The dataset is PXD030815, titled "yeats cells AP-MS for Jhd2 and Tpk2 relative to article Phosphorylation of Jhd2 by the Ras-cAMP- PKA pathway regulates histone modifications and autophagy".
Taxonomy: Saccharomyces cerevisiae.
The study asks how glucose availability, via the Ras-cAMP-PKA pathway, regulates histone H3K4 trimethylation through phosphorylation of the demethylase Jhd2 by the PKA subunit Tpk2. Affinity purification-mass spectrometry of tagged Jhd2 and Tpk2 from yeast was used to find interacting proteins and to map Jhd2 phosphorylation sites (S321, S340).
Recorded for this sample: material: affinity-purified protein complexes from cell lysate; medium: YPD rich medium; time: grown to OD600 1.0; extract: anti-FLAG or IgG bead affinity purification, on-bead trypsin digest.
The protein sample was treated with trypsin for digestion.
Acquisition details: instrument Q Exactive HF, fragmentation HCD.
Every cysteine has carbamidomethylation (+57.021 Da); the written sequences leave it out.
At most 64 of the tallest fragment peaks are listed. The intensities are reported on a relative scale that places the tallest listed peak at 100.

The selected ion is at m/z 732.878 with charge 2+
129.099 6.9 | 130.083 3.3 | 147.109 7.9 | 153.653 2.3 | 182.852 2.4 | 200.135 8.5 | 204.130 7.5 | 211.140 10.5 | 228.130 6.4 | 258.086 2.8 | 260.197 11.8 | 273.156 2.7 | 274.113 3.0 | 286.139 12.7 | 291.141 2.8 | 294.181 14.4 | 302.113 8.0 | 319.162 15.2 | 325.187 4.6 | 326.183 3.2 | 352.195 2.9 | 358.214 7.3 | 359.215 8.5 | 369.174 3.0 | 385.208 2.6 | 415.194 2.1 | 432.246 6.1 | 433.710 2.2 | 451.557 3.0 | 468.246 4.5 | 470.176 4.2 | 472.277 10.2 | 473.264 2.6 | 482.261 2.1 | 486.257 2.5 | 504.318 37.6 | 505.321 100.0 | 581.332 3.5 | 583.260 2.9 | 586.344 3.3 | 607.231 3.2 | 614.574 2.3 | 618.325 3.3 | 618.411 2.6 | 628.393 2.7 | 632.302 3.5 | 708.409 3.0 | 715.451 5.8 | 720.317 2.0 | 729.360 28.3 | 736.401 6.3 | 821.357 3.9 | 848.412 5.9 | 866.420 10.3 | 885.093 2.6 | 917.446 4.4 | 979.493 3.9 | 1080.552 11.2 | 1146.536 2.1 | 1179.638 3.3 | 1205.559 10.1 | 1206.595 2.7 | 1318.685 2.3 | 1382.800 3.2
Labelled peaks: 260.20 = y_2 +IK, 472.28 = y_4 +PD, 632.30 = y_5 +C, 729.36 = y_6 +P, 866.42 = y_7 +H, 433.71 = y_7 2+, 979.49 = y_8 +I, 1080.55 = y_9 +T, 286.14 = b_3 +GDL, 385.21 = b_4 +V, 486.26 = b_5 +T, 736.40 = b_7 +IH, 1205.56 = b_11, 848.41 = y_7-H2O, 468.25 = b_5-H2O, 581.33 = b_6-H2O, 708.41 = a_7, 352.20 = int(TIH)
Rank 1: GDLVTIHPCPDIK
Confidence: near certain
Not ruled out: none
Modified residues: only the fixed ones
Elemental formula: C64H105N17O20S
Calculated monoisotopic mass: 1463.7443 Da
Bond coverage: 8 of 12
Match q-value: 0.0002
Protein's organism: Saccharomyces cerevisiae
Observed mass: 1463.741 Da